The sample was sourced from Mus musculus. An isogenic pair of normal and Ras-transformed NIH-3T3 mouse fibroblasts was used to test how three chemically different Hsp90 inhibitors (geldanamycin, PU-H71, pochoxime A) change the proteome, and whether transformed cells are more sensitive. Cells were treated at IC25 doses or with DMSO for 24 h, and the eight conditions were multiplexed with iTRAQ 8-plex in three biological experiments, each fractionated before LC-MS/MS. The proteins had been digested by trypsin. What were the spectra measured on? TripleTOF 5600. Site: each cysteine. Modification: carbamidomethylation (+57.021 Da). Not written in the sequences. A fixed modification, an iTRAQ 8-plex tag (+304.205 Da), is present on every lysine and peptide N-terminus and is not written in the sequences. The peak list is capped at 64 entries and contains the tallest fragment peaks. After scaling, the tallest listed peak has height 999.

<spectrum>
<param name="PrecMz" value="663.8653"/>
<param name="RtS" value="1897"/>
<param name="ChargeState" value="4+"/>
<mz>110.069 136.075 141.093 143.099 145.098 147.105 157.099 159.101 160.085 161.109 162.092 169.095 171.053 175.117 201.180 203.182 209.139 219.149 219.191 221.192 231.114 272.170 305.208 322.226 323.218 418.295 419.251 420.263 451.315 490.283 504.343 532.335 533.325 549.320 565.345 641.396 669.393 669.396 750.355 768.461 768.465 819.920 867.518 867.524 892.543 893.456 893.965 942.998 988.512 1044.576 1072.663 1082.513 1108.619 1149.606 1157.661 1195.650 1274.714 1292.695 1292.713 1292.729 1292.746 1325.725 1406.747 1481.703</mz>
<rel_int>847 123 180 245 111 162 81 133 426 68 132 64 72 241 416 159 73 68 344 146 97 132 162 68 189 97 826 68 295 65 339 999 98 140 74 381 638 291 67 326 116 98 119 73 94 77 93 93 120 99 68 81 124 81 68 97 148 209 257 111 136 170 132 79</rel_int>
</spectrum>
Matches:
1. NLHVVFTMNPSSEGLKDR, very high, 99%
Modifications: only the fixed ones | Formula: C102[13C]14H190N32[15N]2O34S | Error: +0.2 ppm | Explained intensity: 45% | Species: Mus musculus | Observed mass: 2651.432 Da | Order not shown by the fragments: T7-M8, S12-E13, G14-D17
Ions assigned: 175.117: y1, 892.543: y5, 1108.619: y7, 1195.650: y8, 1292.713: y9, 1406.747: y10, 819.920: y12²⁺, 893.456: y13²⁺, 942.998: y14²⁺, 419.251: b1, 532.335: b2, 669.396: b3, 768.465: b4, 867.524: b5, 1274.714: y9-H2O, 549.320: b7-H2O²⁺, 504.343: a2, 641.396: a3, 110.069: imm H, 893.965: y13²⁺ isotope